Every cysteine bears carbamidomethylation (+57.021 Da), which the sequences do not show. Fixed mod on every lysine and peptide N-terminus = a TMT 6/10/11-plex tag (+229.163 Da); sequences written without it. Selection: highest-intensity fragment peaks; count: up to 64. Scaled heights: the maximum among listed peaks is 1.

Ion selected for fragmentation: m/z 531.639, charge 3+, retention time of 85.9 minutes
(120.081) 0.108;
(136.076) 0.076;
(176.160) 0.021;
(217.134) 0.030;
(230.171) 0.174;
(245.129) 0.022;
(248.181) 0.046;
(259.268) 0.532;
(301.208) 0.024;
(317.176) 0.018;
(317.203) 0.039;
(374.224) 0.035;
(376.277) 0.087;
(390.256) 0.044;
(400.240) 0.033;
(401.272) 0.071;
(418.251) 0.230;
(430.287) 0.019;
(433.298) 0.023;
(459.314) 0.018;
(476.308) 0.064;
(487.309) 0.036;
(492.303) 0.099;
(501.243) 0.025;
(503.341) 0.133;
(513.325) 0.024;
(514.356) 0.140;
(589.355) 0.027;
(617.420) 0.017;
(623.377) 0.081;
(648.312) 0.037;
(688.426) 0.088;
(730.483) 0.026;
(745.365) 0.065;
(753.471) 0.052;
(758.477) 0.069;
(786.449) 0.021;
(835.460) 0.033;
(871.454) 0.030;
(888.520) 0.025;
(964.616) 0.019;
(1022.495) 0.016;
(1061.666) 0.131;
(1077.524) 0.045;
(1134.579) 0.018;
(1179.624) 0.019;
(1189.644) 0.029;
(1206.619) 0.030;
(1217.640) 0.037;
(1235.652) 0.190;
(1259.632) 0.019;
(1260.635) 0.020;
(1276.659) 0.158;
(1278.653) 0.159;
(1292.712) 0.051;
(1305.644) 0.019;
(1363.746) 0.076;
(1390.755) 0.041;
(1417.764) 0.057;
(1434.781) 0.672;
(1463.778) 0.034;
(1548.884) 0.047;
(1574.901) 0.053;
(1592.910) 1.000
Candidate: none found

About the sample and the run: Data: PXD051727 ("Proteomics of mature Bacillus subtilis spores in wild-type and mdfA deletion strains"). Derived from Bacillus subtilis PY79. The sample: strain: PY79; material: mature spores; extract: high pH reversed-phase peptide fraction; fraction: 7. Digestion enzyme: trypsin. Data acquired on Orbitrap Fusion.